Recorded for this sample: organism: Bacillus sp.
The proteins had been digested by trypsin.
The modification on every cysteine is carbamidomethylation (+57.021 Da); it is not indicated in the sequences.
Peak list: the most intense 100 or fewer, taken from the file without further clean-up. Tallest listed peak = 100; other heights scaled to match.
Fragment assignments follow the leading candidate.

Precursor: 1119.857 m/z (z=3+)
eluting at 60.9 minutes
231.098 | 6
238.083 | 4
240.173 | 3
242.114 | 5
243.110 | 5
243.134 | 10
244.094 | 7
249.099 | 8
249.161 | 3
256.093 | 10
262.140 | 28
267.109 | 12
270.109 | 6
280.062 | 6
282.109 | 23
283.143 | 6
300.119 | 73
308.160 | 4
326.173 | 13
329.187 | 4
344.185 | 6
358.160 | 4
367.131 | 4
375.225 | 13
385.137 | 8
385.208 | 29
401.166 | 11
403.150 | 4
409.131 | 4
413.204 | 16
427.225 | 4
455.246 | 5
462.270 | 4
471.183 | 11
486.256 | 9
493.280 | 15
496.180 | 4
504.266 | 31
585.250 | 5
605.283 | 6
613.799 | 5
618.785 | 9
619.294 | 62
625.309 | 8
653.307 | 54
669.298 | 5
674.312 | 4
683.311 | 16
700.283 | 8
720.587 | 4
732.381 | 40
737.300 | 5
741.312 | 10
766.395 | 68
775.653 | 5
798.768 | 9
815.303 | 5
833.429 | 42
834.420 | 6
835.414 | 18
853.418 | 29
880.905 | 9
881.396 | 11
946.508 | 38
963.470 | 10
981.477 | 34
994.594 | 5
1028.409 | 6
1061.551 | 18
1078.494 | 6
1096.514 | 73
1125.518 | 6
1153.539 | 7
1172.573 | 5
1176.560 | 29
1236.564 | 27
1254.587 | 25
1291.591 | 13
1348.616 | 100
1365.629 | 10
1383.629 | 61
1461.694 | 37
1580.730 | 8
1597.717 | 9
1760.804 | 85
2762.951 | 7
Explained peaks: y2 +DK = 262.14 | y3 +L = 375.23 | y4 +E = 504.27 | y5 +D = 619.29 | y6 +L = 732.38 | y7 +T = 833.43 | y8 +L = 946.51 | y9 +D = 1061.55 | y10 +D = 1176.56 | y11 +D = 1291.59 | y12 +G = 1348.62 | y13 +L = 1461.69 | y16 +PSD = 1760.80 | y16++ = 880.91 | b4 = 493.28 | b5 +C = 653.31 | b6 +L = 766.40 | b7 +S = 853.42 | b8 +Q = 981.48 | b9 +D = 1096.51 | b10 +G = 1153.54 | b11 +T = 1254.59 | b12 +E = 1383.63 | y4-H2O = 486.26 | b7-H2O = 835.41 | b8-H2O = 963.47 | b9-H2O = 1078.49 | b11-H2O = 1236.56 | b11-H2O++ = 618.79 | b12-H2O = 1365.63 | b12-H2O++ = 683.31 | b14-NH3 = 1580.73 | b29-NH3++ = 1597.72 | a5 = 625.31 | int. TE = 231.10 | int. IE = 243.13 | int. QD = 244.09 | int. EH-H2O = 249.10 | int. EH = 267.11 | int. PSD-H2O = 282.11 | int. PSD = 300.12 | int. LDE = 358.16 | int. TPSD = 401.17 | int. PSDL = 413.20 | int. PSDLGD = 585.25
Proposed sequence: IIEHCLSQDGTELTPSDLGDDDLTLDELDK
Certainty: 99%
Chemical formula: C140H225N35O58S
Theoretical neutral mass: 3356.5453 Da
Matched intensity: 82%
Bonds covered: 22 of 29
Observed mass: 3356.549 Da